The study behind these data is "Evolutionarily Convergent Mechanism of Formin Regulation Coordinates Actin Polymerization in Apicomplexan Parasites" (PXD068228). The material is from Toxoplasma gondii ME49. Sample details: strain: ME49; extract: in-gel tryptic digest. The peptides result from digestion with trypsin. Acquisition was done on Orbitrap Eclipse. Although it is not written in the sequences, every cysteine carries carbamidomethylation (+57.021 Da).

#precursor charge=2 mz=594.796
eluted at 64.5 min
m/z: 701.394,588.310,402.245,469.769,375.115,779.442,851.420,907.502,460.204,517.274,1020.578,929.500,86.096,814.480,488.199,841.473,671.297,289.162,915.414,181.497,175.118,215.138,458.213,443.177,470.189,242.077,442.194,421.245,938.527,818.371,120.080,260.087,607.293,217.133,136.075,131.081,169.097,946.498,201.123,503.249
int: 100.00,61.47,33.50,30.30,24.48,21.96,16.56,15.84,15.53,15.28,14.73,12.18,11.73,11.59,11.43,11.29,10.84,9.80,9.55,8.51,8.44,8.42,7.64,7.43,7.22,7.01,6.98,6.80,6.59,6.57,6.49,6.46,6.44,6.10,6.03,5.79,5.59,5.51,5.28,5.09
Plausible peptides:
1. GSDDIIADIGGR (confidence 0.99)
Modified residues: none
Chemical formula: C48H81N15O20
Matched intensity: 58%
Bonds covered: 8 of 11
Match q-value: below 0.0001
Residues whose order the peaks leave open: G1-D3
Fragment assignments:
86.096 imm(L/I)
175.118 y1
242.077 b3-H2O
260.087 b3
289.162 y3
375.115 b4
402.245 y4
460.204 a5
470.189 b5-H2O
488.199 b5
517.274 y5
588.310 y6
701.394 y7
814.480 y8
929.500 y9